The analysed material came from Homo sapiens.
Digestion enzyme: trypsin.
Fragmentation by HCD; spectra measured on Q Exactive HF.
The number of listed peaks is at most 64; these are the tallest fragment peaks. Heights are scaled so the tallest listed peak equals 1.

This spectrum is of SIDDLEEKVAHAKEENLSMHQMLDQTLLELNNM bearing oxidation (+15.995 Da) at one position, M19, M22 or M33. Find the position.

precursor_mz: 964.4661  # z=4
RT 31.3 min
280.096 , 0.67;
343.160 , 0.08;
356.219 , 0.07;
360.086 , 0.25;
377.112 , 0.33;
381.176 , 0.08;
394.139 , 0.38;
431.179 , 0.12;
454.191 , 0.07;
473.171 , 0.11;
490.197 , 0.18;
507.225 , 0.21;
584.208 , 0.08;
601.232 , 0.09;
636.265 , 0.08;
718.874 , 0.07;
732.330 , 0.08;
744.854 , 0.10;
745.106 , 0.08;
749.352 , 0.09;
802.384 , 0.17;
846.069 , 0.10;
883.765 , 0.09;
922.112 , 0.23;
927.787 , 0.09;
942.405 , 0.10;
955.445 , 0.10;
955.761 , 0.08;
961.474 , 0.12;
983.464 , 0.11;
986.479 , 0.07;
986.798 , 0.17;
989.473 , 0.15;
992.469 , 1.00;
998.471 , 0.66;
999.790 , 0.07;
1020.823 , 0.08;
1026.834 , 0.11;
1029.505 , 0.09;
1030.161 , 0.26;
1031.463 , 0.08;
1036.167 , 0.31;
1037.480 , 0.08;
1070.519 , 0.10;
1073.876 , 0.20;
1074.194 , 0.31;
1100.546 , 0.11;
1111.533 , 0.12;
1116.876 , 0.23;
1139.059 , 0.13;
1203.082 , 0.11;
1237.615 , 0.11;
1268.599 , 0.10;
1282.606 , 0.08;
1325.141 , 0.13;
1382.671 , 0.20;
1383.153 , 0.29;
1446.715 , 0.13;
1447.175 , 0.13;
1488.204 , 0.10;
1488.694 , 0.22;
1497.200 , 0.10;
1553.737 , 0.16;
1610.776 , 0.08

M33 accounts for y2 at 280.096, y3 at 394.139 and b26+++ at 998.471, which M22 cannot do. A modification at M33 accounts for y2 at 280.096, y3 at 394.139 and b26+++ at 998.471, whereas one at M19 does not. M33 carries the modification: SIDDLEEKVAHAKEENLSMHQMLDQTLLELNNM(+15.99).

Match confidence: 0.99
Peaks accounted for: y2 at 280.096; b26+++ at 998.471; y3 at 394.139; y3-NH3 at 377.112; b27+++ at 1036.167; b24+++ at 922.112; b29+++ at 1116.876; b26-NH3++ at 1488.694; y4 at 507.225; b24++ at 1382.671; b28+++ at 1073.876; y4-NH3 at 490.197; b21+++ at 802.384; b27++ at 1553.737; b20++ at 1139.059; b23++ at 1325.141; b17++ at 961.474; b4 at 431.179; b10 at 1100.546; b21++ at 1203.082; b11 at 1237.615; b26++ at 1497.200; b22+++ at 846.069; b22++ at 1268.599; b19++ at 1070.519; b26-H2O++ at 1488.204; b23+++ at 883.765; y6 at 749.352; b9 at 1029.505; y6-NH3 at 732.330; y5 at 636.265; internal LLE at 356.219; b13++ at 718.874